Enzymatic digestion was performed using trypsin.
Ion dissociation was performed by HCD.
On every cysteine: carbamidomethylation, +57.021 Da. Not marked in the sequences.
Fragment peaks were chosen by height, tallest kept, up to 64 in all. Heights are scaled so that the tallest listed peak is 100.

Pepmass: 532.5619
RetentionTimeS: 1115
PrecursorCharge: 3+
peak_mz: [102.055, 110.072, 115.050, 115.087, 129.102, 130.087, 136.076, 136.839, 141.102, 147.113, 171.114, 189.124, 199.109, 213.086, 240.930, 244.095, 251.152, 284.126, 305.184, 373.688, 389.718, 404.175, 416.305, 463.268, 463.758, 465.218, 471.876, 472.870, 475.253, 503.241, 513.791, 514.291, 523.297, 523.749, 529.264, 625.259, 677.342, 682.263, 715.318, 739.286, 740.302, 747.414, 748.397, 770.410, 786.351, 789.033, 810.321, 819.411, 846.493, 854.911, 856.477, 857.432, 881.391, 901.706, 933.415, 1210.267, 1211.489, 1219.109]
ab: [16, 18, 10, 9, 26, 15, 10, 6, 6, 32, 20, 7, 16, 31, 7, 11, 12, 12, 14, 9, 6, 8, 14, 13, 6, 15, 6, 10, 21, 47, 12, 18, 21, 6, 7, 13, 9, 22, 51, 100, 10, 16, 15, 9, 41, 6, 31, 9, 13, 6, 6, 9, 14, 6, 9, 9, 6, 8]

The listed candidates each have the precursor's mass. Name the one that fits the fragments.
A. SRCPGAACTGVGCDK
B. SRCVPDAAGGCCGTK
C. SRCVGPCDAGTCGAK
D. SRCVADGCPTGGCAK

Option B.

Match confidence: 99%
Peak identities:
115.050 → internal-GG
129.102 → y1-H2O
130.087 → y1-NH3
147.113 → y1
213.086 → internal-PD
284.126 → internal-PDA
305.184 → y3
404.175 → b3
465.218 → y4
503.241 → b4
682.263 → y6
715.318 → b6
739.286 → y7
786.351 → b7
810.321 → y8